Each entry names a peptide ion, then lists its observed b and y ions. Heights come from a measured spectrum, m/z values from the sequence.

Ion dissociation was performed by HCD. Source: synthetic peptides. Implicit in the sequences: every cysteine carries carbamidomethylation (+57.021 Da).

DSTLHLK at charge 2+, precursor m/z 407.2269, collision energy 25
147.113 257 y1
203.066 318 b2
255.674 6 y4²⁺
260.197 270 y2
304.114 56 b3
306.197 178 y5²⁺
349.713 494 y6²⁺
397.256 418 y3
417.198 12 b4
510.340 485 y4
554.257 156 b5
611.388 999 y5
667.341 116 b6
698.420 230 y6

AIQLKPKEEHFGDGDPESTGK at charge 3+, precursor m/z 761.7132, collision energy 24
147.113 74 y1
185.128 128 b2
204.134 92 y2
305.182 55 y3
313.187 549 b3
392.214 110 y4
426.271 222 b4
555.241 53 y11²⁺
587.833 465 b10²⁺
618.309 942 y6
623.770 126 y12²⁺
661.367 511 b11²⁺
688.292 224 y13²⁺
689.878 75 b12²⁺
733.336 92 y7
747.391 318 b13²⁺
790.358 190 y8
833.415 999 b15²⁺
865.387 861 y16²⁺
905.385 53 y9
908.556 80 b8
929.434 249 y17²⁺
946.463 117 b17²⁺
962.406 396 y10
985.976 305 y18²⁺
1050.006 129 y19²⁺
1069.013 67 b20²⁺
1109.475 273 y11
1174.658 54 b10

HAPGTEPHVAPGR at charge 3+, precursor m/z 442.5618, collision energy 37
175.119 157 y1
209.103 999 b2
232.140 28 y2
318.682 265 y6²⁺
329.193 323 y3
363.178 14 b4
367.209 205 y7²⁺
400.230 612 y4
414.193 44 b8²⁺
464.225 45 b5
499.299 669 y5
510.765 29 y10²⁺
559.291 72 y11²⁺
593.268 119 b6
636.358 215 y6
690.321 42 b7
733.410 700 y7
862.453 51 y8
963.501 28 y9
1020.522 90 y10

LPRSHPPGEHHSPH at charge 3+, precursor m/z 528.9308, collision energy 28
156.077 462 y1
253.130 590 y2
340.162 97 y3
486.257 119 b9²⁺
497.728 999 y9²⁺
554.786 180 b10²⁺
591.336 983 b5
623.315 200 b11²⁺
666.831 571 b12²⁺
715.358 87 b13²⁺
897.396 159 y8
1108.565 118 b10

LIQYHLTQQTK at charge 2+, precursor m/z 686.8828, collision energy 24
147.113 119 y1
227.175 277 b2
248.160 196 y2
355.234 513 b3
376.219 87 y3
428.238 71 y7²⁺
504.278 113 y4
509.769 90 y8²⁺
518.297 109 b4
563.306 43 b9²⁺
573.799 999 y9²⁺
605.325 375 y5
613.830 71 b10²⁺
630.341 383 y10²⁺
655.356 212 b5
718.409 358 y6
768.440 214 b6
855.468 569 y7
869.488 85 b7
997.547 88 b8
1018.532 564 y8
1125.605 125 b9
1146.590 355 y9
1226.653 82 b10

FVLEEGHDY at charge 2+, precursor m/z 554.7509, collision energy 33
182.081 90 y1
247.144 517 b2
297.108 18 y2
360.228 30 b3
431.682 29 y7²⁺
434.167 277 y3
464.214 19 b8²⁺
491.188 242 y4
620.231 364 y5
749.274 316 y6
862.358 999 y7
961.426 92 y8

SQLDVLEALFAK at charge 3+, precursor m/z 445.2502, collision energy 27
147.113 57 y1
218.150 33 y2
365.218 66 y3
396.237 58 y7²⁺
445.771 46 y8²⁺
478.302 37 y4
549.340 185 y5
678.382 999 y6
791.466 329 y7

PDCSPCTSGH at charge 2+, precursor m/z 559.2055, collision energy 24
156.077 206 y1
213.087 493 b2
300.130 144 y3
373.118 213 b3
401.178 158 y4
460.150 399 b4
658.261 999 y6
745.293 450 y7
905.313 603 b8
905.324 603 y8
1020.351 371 y9

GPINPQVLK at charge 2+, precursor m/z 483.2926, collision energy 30
147.113 309 y1
155.081 910 b2
244.166 65 y4²⁺
260.197 170 y2
268.166 205 b3
359.265 104 y3
382.208 202 b4
454.782 266 y8²⁺
487.324 44 y4
584.377 999 y5
607.320 43 b6
698.420 933 y6
706.388 54 b7
811.504 425 y7
819.472 24 b8

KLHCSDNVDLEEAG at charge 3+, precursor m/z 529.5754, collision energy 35
147.076 428 y2
242.186 51 b2
371.171 16 b6²⁺
379.245 62 b3
428.193 116 b7²⁺
477.727 154 b8²⁺
518.246 24 y5
535.240 999 b9²⁺
539.276 31 b4
591.782 288 b10²⁺
626.308 16 b5
656.304 180 b11²⁺
720.825 38 b12²⁺
741.335 32 b6
756.343 111 b13²⁺
855.378 53 b7
954.446 64 b8
1069.473 172 b9
1182.557 33 b10

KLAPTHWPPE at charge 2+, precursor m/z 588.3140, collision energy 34
148.060 519 y1
242.186 51 b2
245.113 615 y2
313.223 67 b3
324.695 19 b6²⁺
342.166 999 y3
417.735 34 b7²⁺
432.206 9 y7²⁺
466.261 57 b8²⁺
514.787 15 b9²⁺
528.245 43 y4
648.383 80 b6
834.462 174 b7
863.405 40 y7
931.515 25 b8
934.442 60 y8

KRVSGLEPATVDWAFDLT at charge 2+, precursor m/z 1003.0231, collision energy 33
120.066 30 y1
233.150 144 y2
285.203 54 b2
384.272 21 b3
469.775 88 b9²⁺
495.245 26 y4
520.298 143 b10²⁺
528.325 43 b5
569.833 93 b11²⁺
627.346 588 b12²⁺
641.409 183 b6
720.386 282 b13²⁺
755.904 598 b14²⁺
770.452 999 b7
829.438 158 b15²⁺
867.505 43 b8
886.952 517 b16²⁺
938.542 209 b9
943.494 106 b17²⁺
1039.589 124 b10
1138.658 217 b11
1253.685 637 b12
1439.764 54 b13
1510.801 49 b14

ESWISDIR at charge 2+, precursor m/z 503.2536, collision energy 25
175.119 66 y1
217.082 56 b2
288.203 400 y2
302.177 22 y5²⁺
395.216 106 y6²⁺
403.161 84 b3
403.230 115 y3
438.732 12 y7²⁺
490.262 999 y4
516.245 16 b4
603.346 459 y5
718.304 4 b6
789.425 158 y6
876.457 23 y7

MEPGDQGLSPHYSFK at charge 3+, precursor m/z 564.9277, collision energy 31
147.113 145 y1
261.090 526 b2
294.181 96 y2
341.171 81 y5²⁺
358.143 37 b3
381.213 199 y3
389.698 162 y6²⁺
433.214 78 y7²⁺
518.267 86 y9²⁺
544.277 209 y4
582.296 58 y10²⁺
639.809 57 y11²⁺
668.320 157 y12²⁺
681.336 150 y5
715.272 14 b7
716.846 999 y13²⁺
778.388 454 y6
865.420 329 y7
978.504 69 y8
1035.526 230 y9
1163.584 21 y10
1278.611 18 y11
1335.633 61 y12